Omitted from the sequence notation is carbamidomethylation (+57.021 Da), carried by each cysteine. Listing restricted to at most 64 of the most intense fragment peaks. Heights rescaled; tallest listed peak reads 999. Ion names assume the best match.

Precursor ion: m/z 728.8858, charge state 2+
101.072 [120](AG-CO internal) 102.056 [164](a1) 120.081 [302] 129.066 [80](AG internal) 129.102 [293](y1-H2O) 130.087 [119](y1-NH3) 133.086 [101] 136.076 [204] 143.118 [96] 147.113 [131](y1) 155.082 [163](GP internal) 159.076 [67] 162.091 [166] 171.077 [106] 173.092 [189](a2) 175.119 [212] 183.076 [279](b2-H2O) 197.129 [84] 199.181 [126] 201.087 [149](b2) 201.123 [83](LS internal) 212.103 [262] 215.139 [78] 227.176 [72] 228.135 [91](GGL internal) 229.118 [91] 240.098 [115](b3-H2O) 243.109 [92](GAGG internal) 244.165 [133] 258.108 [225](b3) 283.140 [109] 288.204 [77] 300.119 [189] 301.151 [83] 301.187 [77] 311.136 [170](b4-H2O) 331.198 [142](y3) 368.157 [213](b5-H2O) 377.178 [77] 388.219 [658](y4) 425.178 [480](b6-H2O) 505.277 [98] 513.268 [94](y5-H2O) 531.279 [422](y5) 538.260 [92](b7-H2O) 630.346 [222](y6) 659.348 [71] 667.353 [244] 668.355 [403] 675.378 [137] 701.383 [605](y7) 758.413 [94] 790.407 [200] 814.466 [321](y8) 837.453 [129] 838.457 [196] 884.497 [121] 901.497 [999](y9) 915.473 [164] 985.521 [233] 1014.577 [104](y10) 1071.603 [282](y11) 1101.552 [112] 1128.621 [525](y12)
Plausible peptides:
1) EAGAGGLSIAVE(+14.02)GPSK | 90%
Mods: methylation on E12 | Chemical formula: C62H105N17O23 | Monoisotopic mass: 1455.7569 Da | Precursor error: +0.1 ppm | Bonds covered: 13 of 15 | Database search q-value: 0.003 | Measured neutral mass: 1455.757 Da | Stretches of unproven order: E1-A2, P14-S15

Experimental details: Species listed for the study: Homo sapiens and Mus musculus. C2 myotube lysate incubated with Ni-NTA beads carrying His-tagged FLNc d1-3 or d18-21; elution in Laemmli buffer, SDS-PAGE, one band per lane, in-gel tryptic digest; nano-LC (µPAC C18, 1 h gradient) on Q Exactive Plus, HCD. Proteolysis: trypsin. Charge deconvolution was applied to those fragments whose charge was readable.